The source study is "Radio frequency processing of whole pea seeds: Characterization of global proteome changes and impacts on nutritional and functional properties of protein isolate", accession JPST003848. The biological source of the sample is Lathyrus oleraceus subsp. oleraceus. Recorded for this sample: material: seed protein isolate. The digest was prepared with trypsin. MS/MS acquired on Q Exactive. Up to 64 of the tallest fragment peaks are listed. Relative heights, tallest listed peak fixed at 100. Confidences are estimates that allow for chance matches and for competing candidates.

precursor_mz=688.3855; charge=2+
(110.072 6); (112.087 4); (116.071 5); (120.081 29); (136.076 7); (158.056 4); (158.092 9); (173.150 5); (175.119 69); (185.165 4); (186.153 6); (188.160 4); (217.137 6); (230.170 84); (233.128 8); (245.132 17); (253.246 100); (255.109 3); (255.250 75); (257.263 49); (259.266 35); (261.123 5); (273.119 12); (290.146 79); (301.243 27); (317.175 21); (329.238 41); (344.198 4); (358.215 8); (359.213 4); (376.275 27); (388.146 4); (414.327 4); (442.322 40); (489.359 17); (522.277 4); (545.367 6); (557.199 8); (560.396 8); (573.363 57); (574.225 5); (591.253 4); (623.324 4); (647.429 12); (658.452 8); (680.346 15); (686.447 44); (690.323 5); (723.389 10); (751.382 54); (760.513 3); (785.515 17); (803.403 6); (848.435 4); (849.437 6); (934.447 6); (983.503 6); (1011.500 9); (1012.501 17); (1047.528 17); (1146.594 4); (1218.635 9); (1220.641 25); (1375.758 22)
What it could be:
  [+229.1629]-VLMLVWDDR	high, 99%
Mods: a TMT 6/10/11-plex tag on the N-terminus; Elemental formula: C60[13C]4H103N14[15N]O16S; Explained intensity: 48%; Bond coverage: 7 of 8; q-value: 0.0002; Observed mass: 1374.756 Da
Peak assignments:
mz,ion
175.119,y1
290.146,y2
591.253,y4
690.323,y5
803.403,y6
934.447,y7
1047.528,y8
329.238,b1
442.322,b2
573.363,b3
686.447,b4
785.515,b5
158.092,y1-NH3
273.119,y2-NH3
388.146,y3-NH3
574.225,y4-NH3
301.243,a1
414.327,a2
545.367,a3
658.452,a4
1375.758,precursor
344.198,internal MLV
358.215,internal LML
112.087,imm. R-NH3
230.170,tag ion